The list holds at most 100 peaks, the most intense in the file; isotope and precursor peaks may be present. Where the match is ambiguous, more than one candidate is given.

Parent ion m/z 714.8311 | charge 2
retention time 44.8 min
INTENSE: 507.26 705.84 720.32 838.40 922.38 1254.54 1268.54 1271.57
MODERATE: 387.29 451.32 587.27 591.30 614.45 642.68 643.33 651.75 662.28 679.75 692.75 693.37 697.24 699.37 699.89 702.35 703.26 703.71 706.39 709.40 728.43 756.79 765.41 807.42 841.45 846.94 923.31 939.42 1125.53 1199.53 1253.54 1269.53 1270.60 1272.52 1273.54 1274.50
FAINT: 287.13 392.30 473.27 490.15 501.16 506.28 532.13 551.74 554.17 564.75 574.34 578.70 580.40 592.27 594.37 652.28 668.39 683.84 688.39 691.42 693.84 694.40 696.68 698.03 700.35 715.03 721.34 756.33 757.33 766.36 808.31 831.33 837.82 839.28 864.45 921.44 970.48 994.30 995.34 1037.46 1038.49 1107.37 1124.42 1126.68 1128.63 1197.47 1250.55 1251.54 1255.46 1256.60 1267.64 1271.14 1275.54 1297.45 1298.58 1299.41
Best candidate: [+304.2071]-SDSDETWER
Confidence in the match: confident
Mods: a TMTpro tag on the N-terminus | Formula: C53[13C]7H90N14[15N]2O24 | Monoisotopic mass: 1427.6489 Da | Backbone bonds with an ion: 8 of 8
Fragment ions: 490.15 y3 | 591.30 y4 | 720.32 y5 | 922.38 y7 | 1037.46 y8 | 392.30 b1 | 507.26 b2 | 594.37 b3 | 709.40 b4 | 838.40 b5 | 939.42 b6 | 1125.53 b7 | 1254.54 b8 | 473.27 y3-NH3 | 574.34 y4-NH3 | 702.35 y5-H2O | 691.42 b4-H2O | 921.44 b6-H2O | 705.84 precursor-H2O²⁺ | 592.27 y4 iso1 | 721.34 y5 iso1 | 839.28 b5 iso1 | 923.31 y7 iso1 | 1038.49 y8 iso1 | 1126.68 b7 iso1 | 1255.46 b8 iso1

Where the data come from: Biological source: Streptomyces formicae. Digestion enzyme: trypsin. Spectra from Orbitrap Eclipse, fragmentation method CID. MS2 resolution: low (0.5 m/z tolerance).